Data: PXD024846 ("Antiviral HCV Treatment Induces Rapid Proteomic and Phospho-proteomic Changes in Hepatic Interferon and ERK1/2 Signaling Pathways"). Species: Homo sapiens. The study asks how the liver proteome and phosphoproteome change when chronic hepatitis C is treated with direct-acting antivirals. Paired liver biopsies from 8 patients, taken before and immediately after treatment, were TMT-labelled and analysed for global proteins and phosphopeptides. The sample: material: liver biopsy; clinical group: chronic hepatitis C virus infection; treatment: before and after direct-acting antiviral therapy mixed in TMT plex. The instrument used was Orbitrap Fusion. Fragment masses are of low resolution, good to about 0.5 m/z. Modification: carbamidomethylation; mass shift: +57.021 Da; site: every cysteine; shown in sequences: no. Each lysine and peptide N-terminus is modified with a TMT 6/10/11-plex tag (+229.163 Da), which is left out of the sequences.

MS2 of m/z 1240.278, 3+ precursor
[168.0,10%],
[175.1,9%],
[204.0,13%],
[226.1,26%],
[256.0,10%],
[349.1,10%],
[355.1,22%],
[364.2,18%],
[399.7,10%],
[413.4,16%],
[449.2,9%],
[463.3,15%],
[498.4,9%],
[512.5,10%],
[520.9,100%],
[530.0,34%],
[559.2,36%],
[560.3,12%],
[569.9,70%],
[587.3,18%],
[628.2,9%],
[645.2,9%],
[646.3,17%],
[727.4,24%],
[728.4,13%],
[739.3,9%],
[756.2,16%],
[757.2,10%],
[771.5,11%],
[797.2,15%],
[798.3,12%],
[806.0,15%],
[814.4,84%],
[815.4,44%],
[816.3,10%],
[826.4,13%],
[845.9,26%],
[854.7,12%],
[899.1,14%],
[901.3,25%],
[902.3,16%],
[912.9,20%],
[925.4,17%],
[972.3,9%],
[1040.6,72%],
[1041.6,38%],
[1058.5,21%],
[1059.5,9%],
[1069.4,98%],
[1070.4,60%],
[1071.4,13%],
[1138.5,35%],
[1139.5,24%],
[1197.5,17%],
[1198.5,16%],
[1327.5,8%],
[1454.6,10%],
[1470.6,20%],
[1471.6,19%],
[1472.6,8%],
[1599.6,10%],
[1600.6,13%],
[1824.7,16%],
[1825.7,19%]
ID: KAS[Phospho]VVDPSTESSPAPQEGSEQPASPASPLSSR
P(correct): 0.99
Calculated mass: 3717.8140 Da
Intensity explained: 70%
Protein's organism: Homo sapiens
Observed mass: 3717.812 Da
Peak labels: [(520.9, "b6-H3PO4++"), (1069.4, "y11"), (814.4, "y8"), (1040.6, "y21++ or b6-H3PO4"), (569.9, "b6++"), (1070.4, "y11 isotope"), (815.4, "y8 isotope"), (559.2, "y5"), (1138.5, "b6"), (901.3, "y9"), (1139.5, "b6 isotope"), (727.4, "b3-H3PO4"), (1470.6, "y15"), (912.9, "y18++ or b13++"), (1825.7, "y18 isotope"), (1471.6, "y15 isotope"), (364.2, "b3-H3PO4++"), (587.3, "b1"), (925.4, "b5-H3PO4"), (646.3, "y6"), (1197.5, "y12"), (1824.7, "y18"), (902.3, "y9 isotope"), (1198.5, "y12 isotope"), (899.1, "b14-H3PO4++"), (826.4, "b4-H3PO4"), (728.4, "b3-H3PO4 isotope"), (560.3, "y5 isotope"), (771.5, "b11-H3PO4++"), (349.1, "y3"), (512.5, "b5++"), (1599.6, "y16"), (175.1, "y1 or y3++"), (628.2, "y6-H2O"), (972.3, "y10")]